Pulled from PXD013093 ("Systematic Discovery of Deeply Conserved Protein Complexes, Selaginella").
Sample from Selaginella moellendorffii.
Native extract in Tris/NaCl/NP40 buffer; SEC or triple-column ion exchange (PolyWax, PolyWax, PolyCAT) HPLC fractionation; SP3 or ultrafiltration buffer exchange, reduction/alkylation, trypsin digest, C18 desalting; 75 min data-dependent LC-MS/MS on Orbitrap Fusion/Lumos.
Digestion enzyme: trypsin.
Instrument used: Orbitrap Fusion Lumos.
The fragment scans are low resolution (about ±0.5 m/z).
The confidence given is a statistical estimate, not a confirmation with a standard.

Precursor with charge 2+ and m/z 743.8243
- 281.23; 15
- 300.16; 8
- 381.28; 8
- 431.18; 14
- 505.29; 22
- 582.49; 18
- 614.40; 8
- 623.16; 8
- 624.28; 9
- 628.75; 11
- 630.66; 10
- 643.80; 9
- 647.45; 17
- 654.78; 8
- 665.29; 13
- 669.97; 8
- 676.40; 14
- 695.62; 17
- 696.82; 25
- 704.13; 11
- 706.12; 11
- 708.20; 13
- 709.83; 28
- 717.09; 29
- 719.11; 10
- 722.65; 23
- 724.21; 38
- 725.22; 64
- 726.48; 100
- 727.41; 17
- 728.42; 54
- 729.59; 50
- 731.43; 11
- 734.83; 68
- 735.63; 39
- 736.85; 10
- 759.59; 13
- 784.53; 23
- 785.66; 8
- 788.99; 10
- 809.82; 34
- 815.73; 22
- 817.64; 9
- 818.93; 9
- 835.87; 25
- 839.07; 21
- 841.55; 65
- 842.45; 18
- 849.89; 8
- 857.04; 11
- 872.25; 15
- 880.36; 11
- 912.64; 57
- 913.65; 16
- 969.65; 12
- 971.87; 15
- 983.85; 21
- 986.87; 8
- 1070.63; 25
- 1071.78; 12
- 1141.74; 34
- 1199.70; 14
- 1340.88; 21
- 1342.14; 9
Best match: SAEESAAGHEGDAQK, confident, 99%
Elemental formula: C58H91N19O27 | Theoretical neutral mass: 1485.6332 Da | Precursor mass error: +0.6 ppm | Taxon: Selaginella moellendorffii | Measured neutral mass: 1485.634 Da | Order not shown by the fragments: S1-E3, S5-A6, G11-D12, A13-Q14
Annotated peaks:
ion	m/z
y6+	647.45
parent-H2O++	734.83
y7+	784.53
y7+ isotope	785.66
y8+	841.55
y8+ isotope	842.45
y9+	912.64
y9+ isotope	913.65
b10+	969.65
y11+	1070.63
y11+ isotope	1071.78
b12+	1141.74
y12+	1199.70
b14+	1340.88